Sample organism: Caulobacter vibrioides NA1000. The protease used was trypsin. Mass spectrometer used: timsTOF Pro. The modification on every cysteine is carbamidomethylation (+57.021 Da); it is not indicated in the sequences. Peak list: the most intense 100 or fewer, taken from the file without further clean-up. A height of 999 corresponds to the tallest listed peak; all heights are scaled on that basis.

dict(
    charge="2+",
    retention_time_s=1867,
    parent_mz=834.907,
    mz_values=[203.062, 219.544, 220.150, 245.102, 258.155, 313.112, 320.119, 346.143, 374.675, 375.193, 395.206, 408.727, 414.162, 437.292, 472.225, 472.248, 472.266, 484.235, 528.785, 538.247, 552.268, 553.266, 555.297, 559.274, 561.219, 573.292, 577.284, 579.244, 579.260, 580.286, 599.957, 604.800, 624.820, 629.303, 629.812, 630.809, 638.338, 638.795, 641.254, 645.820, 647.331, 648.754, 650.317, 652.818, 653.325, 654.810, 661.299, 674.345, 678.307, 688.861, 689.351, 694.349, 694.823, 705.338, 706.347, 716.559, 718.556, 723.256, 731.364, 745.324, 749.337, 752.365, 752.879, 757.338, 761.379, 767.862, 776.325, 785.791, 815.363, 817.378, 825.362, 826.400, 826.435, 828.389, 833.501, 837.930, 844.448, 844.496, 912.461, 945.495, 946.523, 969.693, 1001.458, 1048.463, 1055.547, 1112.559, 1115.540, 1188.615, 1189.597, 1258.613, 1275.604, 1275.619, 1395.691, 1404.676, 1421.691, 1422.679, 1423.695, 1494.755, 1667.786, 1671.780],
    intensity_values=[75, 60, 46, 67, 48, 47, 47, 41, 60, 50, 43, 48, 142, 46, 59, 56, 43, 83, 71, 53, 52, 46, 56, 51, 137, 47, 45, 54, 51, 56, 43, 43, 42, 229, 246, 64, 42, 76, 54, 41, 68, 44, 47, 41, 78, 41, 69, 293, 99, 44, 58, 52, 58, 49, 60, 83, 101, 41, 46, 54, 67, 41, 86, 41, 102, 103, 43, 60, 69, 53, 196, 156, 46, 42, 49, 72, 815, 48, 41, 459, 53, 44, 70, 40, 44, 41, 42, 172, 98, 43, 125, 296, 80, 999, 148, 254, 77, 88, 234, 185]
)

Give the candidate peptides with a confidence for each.
- RTDVTTGITQDSFVE: 0.99

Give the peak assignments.
825.362 -> y7 | 258.155 -> b2 | 472.248 -> b4 | 573.292 -> b5 | 674.345 -> b6 | 731.364 -> b7 | 844.448 -> b8 | 945.495 -> b9 | 1275.619 -> b12 | 1422.679 -> b13 | 761.379 -> b14^2 | 826.435 -> b8-18 | 1055.547 -> b10-18 | 629.303 -> b12-18^2 | 1404.676 -> b13-18 | 752.365 -> b14-18^2 | 826.400 -> precursor-17^2

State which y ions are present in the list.
y7.

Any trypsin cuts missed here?
1 missed, following R1.

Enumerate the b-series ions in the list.
b2, b4, b5, b6, b7, b8, b9, b12, b13 and b14.

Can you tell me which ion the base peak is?
m/z 1404.676 = b13-18; the first 13 residues (RTDVTTGITQDSF), charge 1+ after loss of water.